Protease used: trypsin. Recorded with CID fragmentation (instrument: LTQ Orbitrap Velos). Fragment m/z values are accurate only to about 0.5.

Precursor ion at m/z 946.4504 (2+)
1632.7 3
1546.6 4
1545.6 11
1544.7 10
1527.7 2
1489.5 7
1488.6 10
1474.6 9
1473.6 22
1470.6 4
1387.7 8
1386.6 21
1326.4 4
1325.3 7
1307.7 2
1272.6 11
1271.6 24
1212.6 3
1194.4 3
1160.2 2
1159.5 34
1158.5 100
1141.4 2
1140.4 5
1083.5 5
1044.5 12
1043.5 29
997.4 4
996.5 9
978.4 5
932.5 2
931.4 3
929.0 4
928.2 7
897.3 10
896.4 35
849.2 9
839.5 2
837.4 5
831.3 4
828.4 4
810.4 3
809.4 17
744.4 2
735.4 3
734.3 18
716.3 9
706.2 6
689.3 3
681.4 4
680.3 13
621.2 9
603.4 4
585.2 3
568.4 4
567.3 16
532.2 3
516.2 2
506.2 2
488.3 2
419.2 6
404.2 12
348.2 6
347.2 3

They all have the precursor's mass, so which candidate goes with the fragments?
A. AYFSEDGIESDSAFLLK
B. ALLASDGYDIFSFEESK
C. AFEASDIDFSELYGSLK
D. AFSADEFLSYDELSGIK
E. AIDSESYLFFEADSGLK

C = AFEASDIDFSELYGSLK. How many b and y ions does each candidate match? 1 for A, 0 for B, 26 for C, 7 for D and 6 for E.

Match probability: 0.99
Ion assignments:
347.2: y3
348.2: b3
404.2: y4
419.2: b4
488.3: b5-H2O
506.2: b5
567.3: y5
568.4: y5 isotope
621.2: b6
680.3: y6
681.4: y6 isotope
706.2: a7
716.3: b7-H2O
734.3: b7
735.4: b7 isotope
809.4: y7
810.4: y7 isotope
828.4: y15-H2O(2+)
831.3: b8-H2O
837.4: y15(2+)
849.2: b8
896.4: y8
897.3: y8 isotope
978.4: b9-H2O
996.5: b9
997.4: b9 isotope
1043.5: y9
1044.5: y9 isotope
1083.5: b10
1158.5: y10
1159.5: y10 isotope
1194.4: b11-H2O
1271.6: y11
1272.6: y11 isotope
1307.7: b12-H2O
1386.6: y12
1387.7: y12 isotope
1470.6: b13-H2O
1473.6: y13
1474.6: y13 isotope
1488.6: b13
1489.5: b13 isotope
1544.7: y14
1545.6: b14
1546.6: b14 isotope
1632.7: b15